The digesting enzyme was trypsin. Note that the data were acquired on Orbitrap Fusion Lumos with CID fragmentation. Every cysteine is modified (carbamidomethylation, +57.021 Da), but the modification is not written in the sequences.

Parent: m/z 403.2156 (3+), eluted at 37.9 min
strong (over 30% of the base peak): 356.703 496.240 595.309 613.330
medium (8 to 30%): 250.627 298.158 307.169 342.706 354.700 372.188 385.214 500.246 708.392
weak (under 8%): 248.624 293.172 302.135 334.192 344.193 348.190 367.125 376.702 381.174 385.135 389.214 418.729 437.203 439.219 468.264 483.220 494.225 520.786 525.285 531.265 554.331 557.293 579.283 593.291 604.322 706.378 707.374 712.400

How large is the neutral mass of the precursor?
It comes to 1206.625 Da, via (m/z − 1.00728) × 3.

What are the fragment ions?
248.624  y4(2+)
298.158  y5(2+)
344.193  a4
354.700  y6(2+)
372.188  b4
418.729  y7(2+)
439.219  y3
468.264  y8(2+)
483.220  b5-NH3
496.240  y4
500.246  b5
525.285  y9(2+)
595.309  y5
604.322  precursor(2+)
613.330  b6
708.392  y6
712.400  b7

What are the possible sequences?
#1 SANVQLVGYEK | 99%

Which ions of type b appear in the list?
b4, b5, b6 and b7.

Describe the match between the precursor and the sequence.
The mass error is +0.4 ppm, as the calculated m/z is 403.2154.

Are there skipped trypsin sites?
No.

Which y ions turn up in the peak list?
y3, y4, y5, y6, y7, y8 and y9.